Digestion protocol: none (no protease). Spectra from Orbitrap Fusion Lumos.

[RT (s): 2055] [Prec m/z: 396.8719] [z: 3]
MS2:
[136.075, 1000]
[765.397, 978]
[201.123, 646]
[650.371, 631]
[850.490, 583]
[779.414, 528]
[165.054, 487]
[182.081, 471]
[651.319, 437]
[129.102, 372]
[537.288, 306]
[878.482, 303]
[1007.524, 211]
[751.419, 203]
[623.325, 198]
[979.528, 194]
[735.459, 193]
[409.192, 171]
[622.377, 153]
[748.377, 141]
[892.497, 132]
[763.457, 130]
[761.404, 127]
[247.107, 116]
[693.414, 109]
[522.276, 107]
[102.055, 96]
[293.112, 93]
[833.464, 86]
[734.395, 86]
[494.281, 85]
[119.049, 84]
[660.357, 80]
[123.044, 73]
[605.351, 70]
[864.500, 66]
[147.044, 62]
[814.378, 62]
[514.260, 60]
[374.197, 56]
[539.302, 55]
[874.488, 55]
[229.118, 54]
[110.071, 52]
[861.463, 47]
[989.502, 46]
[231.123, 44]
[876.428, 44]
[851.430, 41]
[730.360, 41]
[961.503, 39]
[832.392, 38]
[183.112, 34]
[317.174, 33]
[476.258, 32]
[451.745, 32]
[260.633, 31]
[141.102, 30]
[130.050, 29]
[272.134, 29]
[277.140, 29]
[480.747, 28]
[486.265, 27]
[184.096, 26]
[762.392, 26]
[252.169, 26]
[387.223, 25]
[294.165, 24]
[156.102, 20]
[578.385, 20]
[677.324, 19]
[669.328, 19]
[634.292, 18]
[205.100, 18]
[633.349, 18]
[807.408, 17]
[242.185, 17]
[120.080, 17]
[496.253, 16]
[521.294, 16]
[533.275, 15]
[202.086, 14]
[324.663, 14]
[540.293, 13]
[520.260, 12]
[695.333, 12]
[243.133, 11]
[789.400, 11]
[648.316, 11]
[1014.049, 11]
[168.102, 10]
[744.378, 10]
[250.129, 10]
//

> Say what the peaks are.
y1 +Y 182.081
y5 695.333
y6 +H 832.392
y7 2+ +K 480.747
y8 2+ +L 537.288
b2 +DL 229.118
b5 +KHR 650.371
b6 +D 765.397
b7 +L 878.482
b8 +E 1007.524
y2-H2O 293.112
y5-H2O 677.324
y6-H2O 814.378
b4-H2O 476.258
b5-NH3 633.349
b5-NH3 2+ 317.174
b6-NH3 748.377
b6-H2O 2+ 374.197
b7-NH3 861.463
a2 201.123
a5 622.377
a7 850.490
a8 979.528
internal-LK 242.185
internal-LE 243.133
internal-RD 272.134
internal-HR 294.165
internal-HRD 409.192
internal-RDLE 514.260
internal-HRDL 522.276
E immonium 102.055
H immonium 110.071
Y immonium 136.075

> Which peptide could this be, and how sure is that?
DLKHRDLEY
Estimated probability: 99%

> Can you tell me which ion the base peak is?
The signal at m/z 136.075 corresponds to Y immonium, namely the immonium ion of tyrosine.

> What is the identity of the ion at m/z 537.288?
m/z 537.288 = y8 2+; the last 8 residues (LKHRDLEY), charge 2+.

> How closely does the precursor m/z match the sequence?
The m/z should be 396.8718 in theory, so the error is +0.3 ppm.